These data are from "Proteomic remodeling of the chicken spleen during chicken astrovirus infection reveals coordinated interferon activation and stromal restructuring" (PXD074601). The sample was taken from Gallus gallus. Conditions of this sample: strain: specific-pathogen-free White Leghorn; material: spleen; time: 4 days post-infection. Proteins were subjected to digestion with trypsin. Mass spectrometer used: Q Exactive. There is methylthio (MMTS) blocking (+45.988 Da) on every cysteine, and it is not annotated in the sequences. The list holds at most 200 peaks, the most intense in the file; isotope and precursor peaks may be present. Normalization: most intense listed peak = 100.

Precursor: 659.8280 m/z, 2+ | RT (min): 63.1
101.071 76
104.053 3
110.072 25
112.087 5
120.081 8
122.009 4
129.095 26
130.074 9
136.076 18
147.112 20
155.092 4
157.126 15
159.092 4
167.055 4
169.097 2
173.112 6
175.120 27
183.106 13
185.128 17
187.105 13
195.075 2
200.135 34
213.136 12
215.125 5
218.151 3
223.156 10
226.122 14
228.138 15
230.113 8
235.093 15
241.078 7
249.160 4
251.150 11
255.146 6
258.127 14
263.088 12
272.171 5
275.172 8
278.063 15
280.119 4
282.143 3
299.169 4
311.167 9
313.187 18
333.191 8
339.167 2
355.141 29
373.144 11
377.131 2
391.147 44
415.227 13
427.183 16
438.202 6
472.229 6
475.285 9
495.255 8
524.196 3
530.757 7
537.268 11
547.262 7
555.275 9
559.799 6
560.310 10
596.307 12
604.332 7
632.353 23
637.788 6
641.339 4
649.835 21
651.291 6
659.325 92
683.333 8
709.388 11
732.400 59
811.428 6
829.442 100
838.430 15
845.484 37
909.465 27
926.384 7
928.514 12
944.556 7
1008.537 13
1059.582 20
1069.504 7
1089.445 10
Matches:
- LCQVPQETVQK (99%)
Chemical formula: C55H95N15O18S2
Matched intensity: 32%
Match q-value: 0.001
Measured neutral mass: 1317.641 Da
Order taken from the database: L1-C2, T8-V9
Peak labels: y1 147.112 | y2 275.172 | y4 475.285 | y5 604.332 | y6 732.400 | y7 829.442 | y7^2+ 415.227 | y8 928.514 | b2 263.088 | b3 391.147 | y7-H2O 811.428 | a2 235.093 | internal-CQV 377.131 | internal-PQETV 555.275 | internal-PQETVQ 683.333 | Imm-Q 101.071